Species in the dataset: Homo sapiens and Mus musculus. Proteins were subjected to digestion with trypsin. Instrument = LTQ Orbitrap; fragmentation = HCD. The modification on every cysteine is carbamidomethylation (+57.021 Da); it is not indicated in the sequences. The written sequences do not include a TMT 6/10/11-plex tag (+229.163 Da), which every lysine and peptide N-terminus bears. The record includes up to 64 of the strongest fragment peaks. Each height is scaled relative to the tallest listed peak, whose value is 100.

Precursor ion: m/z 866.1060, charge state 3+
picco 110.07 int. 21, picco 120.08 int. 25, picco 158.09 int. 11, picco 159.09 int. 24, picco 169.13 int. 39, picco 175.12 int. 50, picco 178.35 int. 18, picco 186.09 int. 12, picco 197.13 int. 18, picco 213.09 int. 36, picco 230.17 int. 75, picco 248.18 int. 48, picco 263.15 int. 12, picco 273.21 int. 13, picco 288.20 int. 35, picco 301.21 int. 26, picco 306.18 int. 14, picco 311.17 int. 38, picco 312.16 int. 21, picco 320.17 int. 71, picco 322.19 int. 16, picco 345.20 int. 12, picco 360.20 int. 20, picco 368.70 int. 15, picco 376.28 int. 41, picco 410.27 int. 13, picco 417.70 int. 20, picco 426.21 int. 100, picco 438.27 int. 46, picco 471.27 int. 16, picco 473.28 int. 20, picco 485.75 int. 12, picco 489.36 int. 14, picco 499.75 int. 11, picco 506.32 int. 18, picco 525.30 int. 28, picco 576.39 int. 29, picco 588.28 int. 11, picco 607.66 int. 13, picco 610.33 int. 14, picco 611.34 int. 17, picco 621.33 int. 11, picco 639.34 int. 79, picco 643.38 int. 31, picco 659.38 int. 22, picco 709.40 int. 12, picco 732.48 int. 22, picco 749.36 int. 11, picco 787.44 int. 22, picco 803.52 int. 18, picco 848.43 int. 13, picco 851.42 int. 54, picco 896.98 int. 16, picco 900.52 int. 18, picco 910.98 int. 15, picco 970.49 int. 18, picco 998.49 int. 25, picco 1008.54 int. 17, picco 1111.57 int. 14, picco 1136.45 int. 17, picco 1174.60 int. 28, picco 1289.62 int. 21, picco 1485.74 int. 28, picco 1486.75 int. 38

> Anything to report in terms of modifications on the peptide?
No.

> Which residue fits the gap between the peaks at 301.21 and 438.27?
The difference is 137.06, which corresponds to histidine (H), residue mass 137.06.

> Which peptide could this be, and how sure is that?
{"AHSNPDFLPVDNCLQSVLGQR": "99%"}

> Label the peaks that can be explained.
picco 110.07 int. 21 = H immonium, picco 120.08 int. 25 = F immonium, picco 158.09 int. 11 = y1-NH3, picco 159.09 int. 24 = n/a, picco 169.13 int. 39 = internal-PV-CO, picco 175.12 int. 50 = y1, picco 178.35 int. 18 = n/a, picco 186.09 int. 12 = internal-GQ, picco 197.13 int. 18 = internal-PV, picco 213.09 int. 36 = internal-PD, picco 230.17 int. 75 = intact tag, picco 248.18 int. 48 = n/a, picco 263.15 int. 12 = b3 2+, picco 273.21 int. 13 = a1, picco 288.20 int. 35 = n/a, picco 301.21 int. 26 = b1, picco 306.18 int. 14 = n/a, picco 311.17 int. 38 = b4-H2O 2+, picco 312.16 int. 21 = internal-PVD, picco 320.17 int. 71 = b4 2+, picco 322.19 int. 16 = n/a, picco 345.20 int. 12 = n/a, picco 360.20 int. 20 = y3, picco 368.70 int. 15 = b5 2+, picco 376.28 int. 41 = n/a, picco 410.27 int. 13 = a2, picco 417.70 int. 20 = b6-NH3 2+, picco 426.21 int. 100 = b6 2+, picco 438.27 int. 46 = b2, picco 471.27 int. 16 = n/a, picco 473.28 int. 20 = y4, picco 485.75 int. 12 = n/a, picco 489.36 int. 14 = n/a, picco 499.75 int. 11 = b7 2+, picco 506.32 int. 18 = n/a, picco 525.30 int. 28 = b3, picco 576.39 int. 29 = n/a, picco 588.28 int. 11 = n/a, picco 607.66 int. 13 = n/a, picco 610.33 int. 14 = n/a, picco 611.34 int. 17 = a4, picco 621.33 int. 11 = b4-H2O, picco 639.34 int. 79 = b4, picco 643.38 int. 31 = n/a, picco 659.38 int. 22 = y6, picco 709.40 int. 12 = n/a, picco 732.48 int. 22 = n/a, picco 749.36 int. 11 = n/a, picco 787.44 int. 22 = y7, picco 803.52 int. 18 = n/a, picco 848.43 int. 13 = n/a, picco 851.42 int. 54 = b6, picco 896.98 int. 16 = n/a, picco 900.52 int. 18 = y8, picco 910.98 int. 15 = n/a, picco 970.49 int. 18 = y17-H2O 2+, picco 998.49 int. 25 = b7, picco 1008.54 int. 17 = n/a, picco 1111.57 int. 14 = b8, picco 1136.45 int. 17 = n/a, picco 1174.60 int. 28 = y10, picco 1289.62 int. 21 = y11, picco 1485.74 int. 28 = y13, picco 1486.75 int. 38 = y13 M+1

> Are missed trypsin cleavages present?
Zero missed sites.

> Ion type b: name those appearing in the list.
b1, b2, b3, b4, b5, b6, b7 and b8.

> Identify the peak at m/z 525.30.
Ion: b3. m/z: 525.30. Corresponds to the first 3 residues (AHS), charge 1+.

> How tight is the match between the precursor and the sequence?
The theoretical value, m/z 866.1095, yields a relative error of -4.0 ppm.